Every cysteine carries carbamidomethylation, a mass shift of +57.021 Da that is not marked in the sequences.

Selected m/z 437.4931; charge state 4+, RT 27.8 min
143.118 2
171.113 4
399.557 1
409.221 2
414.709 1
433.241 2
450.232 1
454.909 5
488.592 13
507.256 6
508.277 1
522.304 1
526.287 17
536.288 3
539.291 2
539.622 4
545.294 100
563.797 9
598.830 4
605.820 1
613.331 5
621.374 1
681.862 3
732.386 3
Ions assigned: 450.232 is y7²⁺ | 507.256 is y8²⁺ +N | 563.797 is y9²⁺ +L | 613.331 is y10²⁺ +V | 409.221 is y10³⁺ | 681.862 is y11²⁺ +H | 454.909 is y11³⁺ | 732.386 is y12²⁺ +T | 488.592 is y12³⁺ | 526.287 is y13³⁺ +I | 545.294 is y14³⁺ +G | 171.113 is b2 +LG | 522.304 is b5 +ITH | 621.374 is b6 +V | 143.118 is a2 | 433.241 is prec-NH3⁴⁺
Interpretation: LGITHVLNASHSRWR (99%)
Calculated mass: 1745.9438 Da; Precursor mass error: -0.3 ppm; Precursor neutral mass: 1745.943 Da; Residues whose order the peaks leave open: A9-R15

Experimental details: Sample details: run type: standard. Fragmented using HCD. The sample consists of synthetic peptides.